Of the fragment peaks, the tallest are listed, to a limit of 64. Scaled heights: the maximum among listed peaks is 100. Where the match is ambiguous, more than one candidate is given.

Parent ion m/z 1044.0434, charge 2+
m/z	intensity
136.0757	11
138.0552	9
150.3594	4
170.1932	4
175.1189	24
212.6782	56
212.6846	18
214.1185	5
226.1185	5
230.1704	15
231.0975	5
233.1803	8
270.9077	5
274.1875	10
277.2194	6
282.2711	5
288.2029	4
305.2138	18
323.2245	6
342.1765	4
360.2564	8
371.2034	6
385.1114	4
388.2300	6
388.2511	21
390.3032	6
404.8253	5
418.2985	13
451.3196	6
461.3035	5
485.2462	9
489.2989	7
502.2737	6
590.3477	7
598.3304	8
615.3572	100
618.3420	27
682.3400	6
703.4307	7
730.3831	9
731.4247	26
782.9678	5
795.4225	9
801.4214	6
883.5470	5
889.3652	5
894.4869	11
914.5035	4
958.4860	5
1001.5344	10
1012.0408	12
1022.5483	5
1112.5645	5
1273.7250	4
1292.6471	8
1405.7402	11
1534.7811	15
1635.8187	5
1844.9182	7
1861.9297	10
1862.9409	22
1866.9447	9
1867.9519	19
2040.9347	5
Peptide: (tmtpro)-M(ox)TELYQSLADLNNVR
Probability: 0.99
PTMs: a TMTpro tag on the N-terminus and oxidation on M1 | Formula: C83[13C]7H148N22[15N]2O30S | Share of listed intensity explained: 54% | Cleavages seen: 14 of 14 | Stretches of unproven order: none
Interpreted peaks: 615.36 [y5], 618.34 [b3-64], 731.42 [b4-64], 175.12 [y1], 305.21 [whole tag], 1534.78 [y13], 1012.04 [precursor-64^2+], 1405.74 [y12], 894.49 [b5-64], 136.08 [immonium Y], 1001.53 [y9], 274.19 [y2], 795.42 [b4], 485.25 [y4-17], 730.38 [y6], 1292.65 [y11], 598.33 [y5-17], 489.30 [b2-64], 502.27 [y4], 388.23 [y3], 371.20 [y3-17], 801.42 [y7], 682.34 [b3], 1022.55 [b6-64], 1112.56 [y10-17], 1635.82 [y14], 958.49 [b5], 914.50 [y8], 342.18 [int LNN]

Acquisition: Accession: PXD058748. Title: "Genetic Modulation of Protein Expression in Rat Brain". Taxonomy: Rattus norvegicus. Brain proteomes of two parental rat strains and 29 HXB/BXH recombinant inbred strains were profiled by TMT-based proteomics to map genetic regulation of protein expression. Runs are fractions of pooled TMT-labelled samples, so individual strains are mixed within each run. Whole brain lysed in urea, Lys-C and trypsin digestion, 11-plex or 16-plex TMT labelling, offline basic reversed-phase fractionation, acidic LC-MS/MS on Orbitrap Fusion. Experimental condition: material: whole brain. Enzyme used for proteolysis: trypsin. Instrument: Orbitrap Fusion, HCD.